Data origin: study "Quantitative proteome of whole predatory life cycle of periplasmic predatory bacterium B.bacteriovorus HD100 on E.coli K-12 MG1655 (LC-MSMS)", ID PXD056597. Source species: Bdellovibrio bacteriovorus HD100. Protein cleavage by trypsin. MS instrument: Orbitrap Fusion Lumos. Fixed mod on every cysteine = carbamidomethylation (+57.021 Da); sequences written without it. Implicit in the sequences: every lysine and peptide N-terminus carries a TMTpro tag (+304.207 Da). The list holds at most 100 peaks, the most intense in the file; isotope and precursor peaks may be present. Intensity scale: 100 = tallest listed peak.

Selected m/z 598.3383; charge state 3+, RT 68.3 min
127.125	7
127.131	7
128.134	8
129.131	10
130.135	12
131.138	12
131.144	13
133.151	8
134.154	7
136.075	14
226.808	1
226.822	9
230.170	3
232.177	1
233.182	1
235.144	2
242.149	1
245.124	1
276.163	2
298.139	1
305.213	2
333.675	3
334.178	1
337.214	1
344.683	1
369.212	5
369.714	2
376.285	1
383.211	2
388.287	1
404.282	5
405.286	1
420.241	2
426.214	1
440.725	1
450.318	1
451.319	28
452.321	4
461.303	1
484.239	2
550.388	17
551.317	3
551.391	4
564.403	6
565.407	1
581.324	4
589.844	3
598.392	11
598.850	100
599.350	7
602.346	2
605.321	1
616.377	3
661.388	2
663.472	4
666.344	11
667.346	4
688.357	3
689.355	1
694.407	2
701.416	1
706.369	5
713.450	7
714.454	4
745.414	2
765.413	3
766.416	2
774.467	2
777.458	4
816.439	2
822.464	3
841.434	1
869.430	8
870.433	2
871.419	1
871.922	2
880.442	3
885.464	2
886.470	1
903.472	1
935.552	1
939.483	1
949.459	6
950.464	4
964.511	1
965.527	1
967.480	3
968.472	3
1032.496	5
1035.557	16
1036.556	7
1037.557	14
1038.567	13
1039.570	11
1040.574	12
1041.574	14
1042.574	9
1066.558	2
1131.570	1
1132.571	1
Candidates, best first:
* VM(ox)DVDSLYVK, 99%
Modified residues: oxidation on M2
Elemental formula: C68[13C]14H135N13[15N]4O24S
Intensity explained: 39%
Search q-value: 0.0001
Protein match: Large ribosomal subunit protein uL22 (rplV, Q6MJ19)
Location: 63-72
Ion assignments: reporter ion 127.125; reporter ion 127.131; reporter ion 128.134; reporter ion 129.131; reporter ion 130.135; reporter ion 131.138; reporter ion 131.144; reporter ion 133.151; reporter ion 134.154; Imm-Y 136.075; cleaved tag 305.213; a1 376.285; b1 404.282; b1 iso1 405.286; y1 451.319; y1 iso1 452.321; y2 550.388; b2 551.317; y2 iso1 551.391; b3-CH4SO 602.346; b3 666.344; b3 iso1 667.346; b4-CH4SO 701.416; y3 713.450; y3 iso1 714.454; b4 765.413; b4 iso1 766.416; b5-CH4SO 816.439; b5 880.442; b6-CH4SO 903.472; a6 939.483; b6-H2O 949.459; b6-H2O iso1 950.464; b6 967.480
Likely co-fragmented peptide: NEGTYYVVIK [z=3] - y2 564.403; b3 605.321; y3 663.472; b4 706.369; b5 869.430; b6 1032.496; b7 1131.570